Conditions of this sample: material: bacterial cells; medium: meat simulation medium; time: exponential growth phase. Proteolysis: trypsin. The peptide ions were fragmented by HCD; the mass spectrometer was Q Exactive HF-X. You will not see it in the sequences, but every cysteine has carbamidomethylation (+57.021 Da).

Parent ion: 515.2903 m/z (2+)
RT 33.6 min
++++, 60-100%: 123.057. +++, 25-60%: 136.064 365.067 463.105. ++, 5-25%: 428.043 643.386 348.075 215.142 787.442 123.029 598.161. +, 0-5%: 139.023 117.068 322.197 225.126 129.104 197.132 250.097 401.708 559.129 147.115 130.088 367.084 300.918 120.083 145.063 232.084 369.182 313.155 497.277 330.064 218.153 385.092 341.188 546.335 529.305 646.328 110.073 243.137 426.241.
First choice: ELGSPSQIAK - fairly confident, 90%
Chemical formula: C44H76N12O16
Theoretical neutral mass: 1028.5502 Da
Matched intensity: 13%
Stretches of unproven order: E1-L2, G3-S4, S6-I8
Peak assignments: 643.386 (y6) | 215.142 (a2) | 787.442 (y8) | 322.197 (y6++) | 225.126 (b2-H2O) | 129.104 (y1-H2O) | 147.115 (y1) | 130.088 (y1-NH3) | 369.182 (b4-H2O) | 218.153 (y2) | 546.335 (y5) | 529.305 (y5-NH3) | 243.137 (b2)